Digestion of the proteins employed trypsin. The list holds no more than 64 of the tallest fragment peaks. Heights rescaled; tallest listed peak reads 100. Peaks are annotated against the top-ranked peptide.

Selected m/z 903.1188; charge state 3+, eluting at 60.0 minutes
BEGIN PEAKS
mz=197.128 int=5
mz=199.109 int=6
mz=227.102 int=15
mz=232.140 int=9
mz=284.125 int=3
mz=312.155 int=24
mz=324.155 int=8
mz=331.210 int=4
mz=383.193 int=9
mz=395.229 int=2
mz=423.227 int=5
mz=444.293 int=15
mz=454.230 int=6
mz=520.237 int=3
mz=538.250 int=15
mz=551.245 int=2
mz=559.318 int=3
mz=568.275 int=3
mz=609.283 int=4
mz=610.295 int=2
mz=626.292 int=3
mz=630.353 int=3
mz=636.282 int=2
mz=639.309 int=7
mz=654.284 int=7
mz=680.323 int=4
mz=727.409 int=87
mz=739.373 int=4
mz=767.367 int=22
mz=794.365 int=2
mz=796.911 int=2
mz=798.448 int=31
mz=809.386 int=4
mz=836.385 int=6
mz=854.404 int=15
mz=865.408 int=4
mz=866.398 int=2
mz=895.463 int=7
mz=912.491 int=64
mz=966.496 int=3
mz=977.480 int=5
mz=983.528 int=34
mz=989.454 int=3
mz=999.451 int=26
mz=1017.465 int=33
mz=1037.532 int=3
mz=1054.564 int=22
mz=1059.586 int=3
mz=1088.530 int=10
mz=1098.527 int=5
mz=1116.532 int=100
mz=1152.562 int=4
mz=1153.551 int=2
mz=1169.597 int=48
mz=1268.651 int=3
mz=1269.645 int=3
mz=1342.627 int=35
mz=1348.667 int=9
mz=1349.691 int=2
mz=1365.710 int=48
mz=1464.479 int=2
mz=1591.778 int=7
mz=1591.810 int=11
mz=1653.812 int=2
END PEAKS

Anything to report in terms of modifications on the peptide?
None.

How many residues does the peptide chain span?
Residues: 27.

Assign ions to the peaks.
* 232.140 = y2
* 331.210 = y3
* 444.293 = y4
* 559.318 = y5
* 630.353 = y6
* 727.409 = y7
* 798.448 = y8
* 912.491 = y9
* 983.528 = y10
* 1054.564 = y11
* 1169.597 = y12
* 1268.651 = y13
* 1365.710 = y14
* 1591.810 = y16
* 654.284 = b7
* 767.367 = b8
* 854.404 = b9
* 1017.465 = b10
* 1116.532 = b11
* 1342.627 = b13
* 895.463 = y9-NH3
* 966.496 = y10-NH3
* 1037.532 = y11-NH3
* 1152.562 = y12-NH3
* 739.373 = y15-NH3++
* 836.385 = b9-H2O
* 999.451 = b10-H2O
* 1098.527 = b11-H2O
* 626.292 = a7
* 1088.530 = a11
* 197.128 = internal VP
* 199.109 = internal PE-CO
* 227.102 = internal PE
* 284.125 = internal PAD
* 312.155 = internal PVD
* 324.155 = internal PEP
* 383.193 = internal PVDA
* 423.227 = internal VPEP
* 454.230 = internal PVDAA
* 538.250 = internal PEPVD
* 568.275 = internal PVDAAN
* 1269.645 = y13 isotope

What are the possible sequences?
AAAESSHLSYVPEPVDAANAPADLVGR
Reliability: confident
Other possibilities: none close

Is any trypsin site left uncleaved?
It has none.